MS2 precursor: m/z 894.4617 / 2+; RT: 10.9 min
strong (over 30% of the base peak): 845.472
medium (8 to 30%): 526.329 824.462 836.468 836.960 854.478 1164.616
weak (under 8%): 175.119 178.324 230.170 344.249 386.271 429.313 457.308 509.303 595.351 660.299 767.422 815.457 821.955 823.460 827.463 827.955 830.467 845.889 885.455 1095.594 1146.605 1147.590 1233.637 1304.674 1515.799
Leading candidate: [TMT6plex]-RASC[Methylthio]SSSTGGSK[TMT6plex]R [90%]
Mods: a TMT 6/10/11-plex tag on the N-terminus, methylthio (MMTS) blocking on C4 and a TMT 6/10/11-plex tag on K12
Monoisotopic mass: 1786.9184 Da
Error: -5.3 ppm
Interpreted peaks:
b3-H2O: 526.329
b1: 386.271
whole tag: 230.170
y9: 1095.594
y1: 175.119
parent-H2O²⁺: 885.455
b2: 457.308
a2: 429.313

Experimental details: The origin of the sample is Mus musculus. The sample: strain: C57BL/6J; material: quadriceps muscle; extract: TiO2 phosphopeptide enrichment (acetyl-lysine flow-through); sex: female; mixed groups: young, aged, aged + Corylin, pooled reference. Enzyme used for proteolysis: trypsin. Note that the instrument was Orbitrap Fusion Lumos.